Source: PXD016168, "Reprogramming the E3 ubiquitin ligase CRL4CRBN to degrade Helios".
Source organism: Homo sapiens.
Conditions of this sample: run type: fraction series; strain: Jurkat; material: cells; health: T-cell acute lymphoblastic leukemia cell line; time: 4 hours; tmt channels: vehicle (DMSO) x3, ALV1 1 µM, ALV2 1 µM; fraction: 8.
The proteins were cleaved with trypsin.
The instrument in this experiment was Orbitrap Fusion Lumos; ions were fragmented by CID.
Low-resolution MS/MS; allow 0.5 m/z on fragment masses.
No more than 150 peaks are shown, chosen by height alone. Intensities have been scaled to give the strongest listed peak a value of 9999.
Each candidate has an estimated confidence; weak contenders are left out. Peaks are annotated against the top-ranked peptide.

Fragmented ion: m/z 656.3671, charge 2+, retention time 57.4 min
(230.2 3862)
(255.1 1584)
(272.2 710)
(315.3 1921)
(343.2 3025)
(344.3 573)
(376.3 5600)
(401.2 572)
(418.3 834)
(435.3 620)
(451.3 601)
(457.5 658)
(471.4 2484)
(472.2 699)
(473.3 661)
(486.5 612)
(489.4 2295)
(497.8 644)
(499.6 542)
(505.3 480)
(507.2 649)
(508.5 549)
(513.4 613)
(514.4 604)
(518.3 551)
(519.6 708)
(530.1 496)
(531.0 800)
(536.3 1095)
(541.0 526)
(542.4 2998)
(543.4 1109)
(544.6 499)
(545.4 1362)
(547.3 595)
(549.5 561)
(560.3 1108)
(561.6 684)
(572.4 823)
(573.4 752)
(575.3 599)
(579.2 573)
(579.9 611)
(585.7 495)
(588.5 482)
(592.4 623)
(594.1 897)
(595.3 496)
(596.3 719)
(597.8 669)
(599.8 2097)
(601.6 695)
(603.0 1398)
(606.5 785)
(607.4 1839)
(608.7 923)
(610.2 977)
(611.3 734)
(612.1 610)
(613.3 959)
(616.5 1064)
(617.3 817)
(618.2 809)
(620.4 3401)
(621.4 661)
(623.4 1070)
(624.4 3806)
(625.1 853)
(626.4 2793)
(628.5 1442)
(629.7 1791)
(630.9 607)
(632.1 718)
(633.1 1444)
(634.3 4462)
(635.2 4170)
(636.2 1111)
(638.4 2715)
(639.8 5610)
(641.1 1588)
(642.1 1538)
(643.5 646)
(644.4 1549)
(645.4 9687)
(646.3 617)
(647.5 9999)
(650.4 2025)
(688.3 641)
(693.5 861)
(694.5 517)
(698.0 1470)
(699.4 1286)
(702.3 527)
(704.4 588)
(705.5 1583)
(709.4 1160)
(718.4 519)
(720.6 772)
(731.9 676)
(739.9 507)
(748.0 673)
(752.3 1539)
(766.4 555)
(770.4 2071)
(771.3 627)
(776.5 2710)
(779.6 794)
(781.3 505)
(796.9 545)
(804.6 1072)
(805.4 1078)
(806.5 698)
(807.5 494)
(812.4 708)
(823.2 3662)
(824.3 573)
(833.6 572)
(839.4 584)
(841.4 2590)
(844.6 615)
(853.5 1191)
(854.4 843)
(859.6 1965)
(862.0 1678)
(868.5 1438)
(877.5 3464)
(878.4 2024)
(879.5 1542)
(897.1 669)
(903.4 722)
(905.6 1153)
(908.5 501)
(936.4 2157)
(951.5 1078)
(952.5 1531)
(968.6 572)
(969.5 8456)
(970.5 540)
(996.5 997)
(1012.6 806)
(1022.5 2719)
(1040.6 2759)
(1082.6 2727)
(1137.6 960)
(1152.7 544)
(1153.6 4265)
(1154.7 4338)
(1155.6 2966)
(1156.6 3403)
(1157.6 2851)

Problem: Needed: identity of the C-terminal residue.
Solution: Arginine, R.

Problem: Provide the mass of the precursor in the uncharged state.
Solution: From (m/z − 1.00728) × 2 we get 1310.720 Da.

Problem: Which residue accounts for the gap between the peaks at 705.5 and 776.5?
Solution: That is a gap of 71.0, so it matches alanine (A) (residue mass 71.0).

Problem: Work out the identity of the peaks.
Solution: 272.2 y2, 435.3 y3, 536.3 y4, 607.4 y5, 770.4 y6, 841.4 y7, 969.5 y8, 343.2 b1, 471.4 b2, 542.4 b3, 705.5 b4, 776.5 b5, 877.5 b6, 1040.6 b7, 1137.6 b8, 255.1 y2-NH3, 518.3 y4-H2O, 951.5 y8-H2O, 688.3 b4-NH3, 859.6 b6-H2O, 1022.5 b7-H2O, 315.3 a1, 647.5 precursor-H2O++, 543.4 b3 isotope, 771.3 y6 isotope, 878.4 b6 isotope, 970.5 y8 isotope

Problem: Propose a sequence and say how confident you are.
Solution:
#1 (tmt)-IQAYATYPR, almost certain, 99%

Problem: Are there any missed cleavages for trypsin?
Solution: None.